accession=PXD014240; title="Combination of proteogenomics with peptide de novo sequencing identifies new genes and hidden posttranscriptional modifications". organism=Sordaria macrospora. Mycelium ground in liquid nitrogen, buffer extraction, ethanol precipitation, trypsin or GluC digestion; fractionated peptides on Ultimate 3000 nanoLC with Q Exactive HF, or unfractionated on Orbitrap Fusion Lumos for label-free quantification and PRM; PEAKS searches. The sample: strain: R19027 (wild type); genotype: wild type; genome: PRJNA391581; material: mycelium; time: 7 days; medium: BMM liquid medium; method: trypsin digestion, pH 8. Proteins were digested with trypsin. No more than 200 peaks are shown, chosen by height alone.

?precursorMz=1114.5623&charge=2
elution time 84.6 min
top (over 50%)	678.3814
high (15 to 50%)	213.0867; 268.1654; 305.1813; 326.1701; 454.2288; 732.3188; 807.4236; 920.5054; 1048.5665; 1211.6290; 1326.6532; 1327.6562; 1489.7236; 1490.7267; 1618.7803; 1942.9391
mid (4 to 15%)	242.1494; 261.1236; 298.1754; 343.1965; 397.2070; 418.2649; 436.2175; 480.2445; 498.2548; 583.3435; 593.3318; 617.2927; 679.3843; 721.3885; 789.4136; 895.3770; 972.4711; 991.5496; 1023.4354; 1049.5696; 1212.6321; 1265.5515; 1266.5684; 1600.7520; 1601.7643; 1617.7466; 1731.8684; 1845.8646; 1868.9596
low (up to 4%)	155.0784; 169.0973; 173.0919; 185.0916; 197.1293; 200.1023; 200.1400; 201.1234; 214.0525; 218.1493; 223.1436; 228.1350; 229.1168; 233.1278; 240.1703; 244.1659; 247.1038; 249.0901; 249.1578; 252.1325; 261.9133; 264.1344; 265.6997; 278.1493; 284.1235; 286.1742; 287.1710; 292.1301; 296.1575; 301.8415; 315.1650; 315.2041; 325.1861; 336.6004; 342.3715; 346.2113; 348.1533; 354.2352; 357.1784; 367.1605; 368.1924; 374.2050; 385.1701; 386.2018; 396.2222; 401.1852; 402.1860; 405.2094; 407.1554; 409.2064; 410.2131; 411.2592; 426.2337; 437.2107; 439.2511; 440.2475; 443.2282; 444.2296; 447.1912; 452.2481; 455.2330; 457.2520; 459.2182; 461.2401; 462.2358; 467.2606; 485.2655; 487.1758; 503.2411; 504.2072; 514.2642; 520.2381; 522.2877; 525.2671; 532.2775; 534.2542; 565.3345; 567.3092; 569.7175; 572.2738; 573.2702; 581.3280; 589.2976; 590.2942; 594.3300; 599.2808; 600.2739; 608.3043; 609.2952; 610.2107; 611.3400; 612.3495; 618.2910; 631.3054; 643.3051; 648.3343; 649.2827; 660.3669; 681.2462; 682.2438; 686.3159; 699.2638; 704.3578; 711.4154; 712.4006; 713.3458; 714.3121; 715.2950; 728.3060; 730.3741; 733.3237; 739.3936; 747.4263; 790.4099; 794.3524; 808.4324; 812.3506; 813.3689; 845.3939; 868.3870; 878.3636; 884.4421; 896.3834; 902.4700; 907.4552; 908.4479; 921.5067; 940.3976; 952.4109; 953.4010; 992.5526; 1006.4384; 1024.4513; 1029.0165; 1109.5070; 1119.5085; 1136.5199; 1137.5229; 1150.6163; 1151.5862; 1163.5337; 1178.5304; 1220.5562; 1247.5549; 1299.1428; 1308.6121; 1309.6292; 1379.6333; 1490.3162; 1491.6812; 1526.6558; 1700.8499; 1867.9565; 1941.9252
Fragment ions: b2 at 173.0919; PD-CO internal at 185.0916; y2-H2O at 200.1400; y2-NH3 at 201.1234; PD internal at 213.0867; y2 at 218.1493; DL internal at 229.1168; PY-CO internal at 233.1278; LQ internal at 242.1494; PY internal at 261.1236; QY-CO internal at 264.1344; b3-H2O at 268.1654; b3 at 286.1742; y3-H2O at 287.1710; QY internal at 292.1301; y3 at 305.1813; LPD internal at 326.1701; DLQ internal at 357.1784; PYI internal at 374.2050; LQY internal at 405.2094; QYD internal at 407.1554; y4 at 418.2649; LPDL internal at 439.2511; PDLQ internal at 454.2288; PDLQ internal 13C at 455.2330; PYIS internal at 461.2401; b5-H2O at 480.2445; b5 at 498.2548; DLQY internal at 520.2381; PYISA internal at 532.2775; y5 at 581.3280; a6 at 583.3435; b6-H2O at 593.3318; b6-H2O 13C at 594.3300; b6 at 611.3400; PDLQY internal at 617.2927; PDLQY internal 13C at 618.2910; y6-H2O at 660.3669; y6 at 678.3814; y6 13C at 679.3843; b7-H2O at 721.3885; PDLQYD internal at 732.3188; PDLQYD internal 13C at 733.3237; b7 at 739.3936; y7-H2O at 789.4136; y7-H2O 13C at 790.4099; y7 at 807.4236; y7 13C at 808.4324; b8-H2O at 884.4421; y8 at 920.5054; y8 13C at 921.5067; y9 at 991.5496; y9 13C at 992.5526; y10 at 1048.5665; y10 13C at 1049.5696; b10-NH3 at 1163.5337; y11 at 1211.6290; y11 13C at 1212.6321; b12 at 1308.6121; y12-NH3 at 1309.6292; y12 at 1326.6532; y12 13C at 1327.6562; y13 at 1489.7236; y13 13C at 1490.7267; y14-NH3 at 1600.7520; y14-NH3 13C at 1601.7643; y17 at 1942.9391
Best candidate: ATLPDLQYDYGALEPYISAK (almost certain)
Molecular formula: C103H154N22O33; Calculated monoisotopic mass: 2227.1049 Da; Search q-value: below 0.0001; Protein match: Superoxide dismutase (SMACR_05700, A0A8S8ZSY2)